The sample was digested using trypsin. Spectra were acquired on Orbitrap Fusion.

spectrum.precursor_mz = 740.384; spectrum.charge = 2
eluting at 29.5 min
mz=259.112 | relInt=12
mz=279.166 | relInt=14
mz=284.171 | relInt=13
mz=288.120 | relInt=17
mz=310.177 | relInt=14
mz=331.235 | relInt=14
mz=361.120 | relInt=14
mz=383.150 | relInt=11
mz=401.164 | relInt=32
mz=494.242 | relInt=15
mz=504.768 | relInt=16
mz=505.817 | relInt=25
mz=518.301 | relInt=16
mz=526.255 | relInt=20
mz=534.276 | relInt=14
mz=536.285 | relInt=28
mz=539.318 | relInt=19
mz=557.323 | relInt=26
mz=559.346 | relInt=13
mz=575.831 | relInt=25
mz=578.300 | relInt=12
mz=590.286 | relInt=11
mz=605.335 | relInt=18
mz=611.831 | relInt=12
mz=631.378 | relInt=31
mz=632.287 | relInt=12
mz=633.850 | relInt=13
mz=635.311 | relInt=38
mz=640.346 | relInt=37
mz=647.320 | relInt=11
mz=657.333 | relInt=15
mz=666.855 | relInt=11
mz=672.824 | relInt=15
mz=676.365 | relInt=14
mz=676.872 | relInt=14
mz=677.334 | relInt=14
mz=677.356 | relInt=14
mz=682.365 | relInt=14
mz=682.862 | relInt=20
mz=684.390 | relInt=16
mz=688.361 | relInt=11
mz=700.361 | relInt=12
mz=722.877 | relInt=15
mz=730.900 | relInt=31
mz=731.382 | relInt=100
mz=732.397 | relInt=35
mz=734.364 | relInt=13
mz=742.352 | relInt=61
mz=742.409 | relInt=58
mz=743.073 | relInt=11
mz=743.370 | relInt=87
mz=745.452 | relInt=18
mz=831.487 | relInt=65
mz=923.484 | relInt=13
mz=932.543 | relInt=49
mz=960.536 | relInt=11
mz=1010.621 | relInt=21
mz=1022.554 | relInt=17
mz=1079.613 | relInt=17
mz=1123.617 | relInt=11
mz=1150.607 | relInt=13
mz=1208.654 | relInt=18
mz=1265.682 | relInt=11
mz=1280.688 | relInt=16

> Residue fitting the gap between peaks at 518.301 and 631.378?
The step is 113.077; leucine or isoleucine (L/I) has residue mass 113.084 and matches it.

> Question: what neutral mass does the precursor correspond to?
The neutral mass is 1478.753 Da, from (m/z − 1.00728) × 2.

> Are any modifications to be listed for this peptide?
Negative.

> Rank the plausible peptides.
{"EAAEFTSLLENKK": 0.99}

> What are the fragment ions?
precursor-H2O^2+ 731.382, y7 831.487, y8 932.543, y11^2+ 640.346, b4 401.164, y5 631.378, y10 1208.654, y9 1079.613, y4 518.301, b4-H2O 383.150, y12-H2O^2+ 666.855

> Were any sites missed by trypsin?
1, namely after K12.

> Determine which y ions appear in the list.
y4, y5, y7, y8, y9, y10 and y11.